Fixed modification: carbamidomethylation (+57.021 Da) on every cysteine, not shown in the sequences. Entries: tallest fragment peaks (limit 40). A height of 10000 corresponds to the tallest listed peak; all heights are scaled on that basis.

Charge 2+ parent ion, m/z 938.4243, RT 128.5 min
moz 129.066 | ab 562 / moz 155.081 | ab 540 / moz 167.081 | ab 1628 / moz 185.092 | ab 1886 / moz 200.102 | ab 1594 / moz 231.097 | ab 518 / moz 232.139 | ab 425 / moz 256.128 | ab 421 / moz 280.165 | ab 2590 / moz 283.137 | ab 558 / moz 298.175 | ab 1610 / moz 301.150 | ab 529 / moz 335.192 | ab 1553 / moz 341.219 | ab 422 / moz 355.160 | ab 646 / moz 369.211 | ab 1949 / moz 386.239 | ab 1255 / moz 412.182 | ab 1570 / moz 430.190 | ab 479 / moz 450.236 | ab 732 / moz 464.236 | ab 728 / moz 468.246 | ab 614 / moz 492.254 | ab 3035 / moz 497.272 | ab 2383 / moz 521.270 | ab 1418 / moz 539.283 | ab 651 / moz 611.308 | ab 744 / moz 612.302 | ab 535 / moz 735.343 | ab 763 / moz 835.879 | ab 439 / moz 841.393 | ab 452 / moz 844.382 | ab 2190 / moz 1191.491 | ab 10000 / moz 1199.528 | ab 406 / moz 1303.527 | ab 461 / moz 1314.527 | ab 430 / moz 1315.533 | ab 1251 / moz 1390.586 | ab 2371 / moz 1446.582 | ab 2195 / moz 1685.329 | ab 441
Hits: {"STPSLAQPEDDNEPYGR": "highly likely"}
Modified residues: none; Chemical formula: C78H118N22O32; Mass error: +3.1 ppm; Intensity explained: 55%; Bonds covered: 6 of 16; Source protein: SH3 domain-containing protein (TRIADDRAFT_55897, B3RW62); Location: 697-713; Order not shown by the fragments: S1-T2, P3-L5, A6-Q7, P8-D11, N12-E13, P14-Y15, G16-R17
Peak labels:
232.139,y2
492.254,y4
735.343,y6
1191.491,y10
1390.586,y12
844.382,y15++
355.160,b4-H2O
468.246,b5-H2O
539.283,b6-H2O
280.165,PSL-H2O internal
298.175,PSL internal
369.211,PSLA internal
497.272,PSLAQ internal
Probable second peptide in the scan: GAATEMDDDQTEFETSK (2+, m/z 937.89): b2 129.066, b3 200.102, b4 301.150, y3 335.192, b5 430.190, y4 464.236, y5 611.308, y7 841.393, y11 1314.527

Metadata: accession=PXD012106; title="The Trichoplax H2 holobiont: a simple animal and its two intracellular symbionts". The sample analysed here came from Trichoplax sp. H2. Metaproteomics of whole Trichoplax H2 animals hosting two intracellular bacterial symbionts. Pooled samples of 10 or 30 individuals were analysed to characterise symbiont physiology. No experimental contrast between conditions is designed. Sample conditions: material: whole animals. Digestion protease: trypsin. Data were collected with HCD fragmentation on Q Exactive.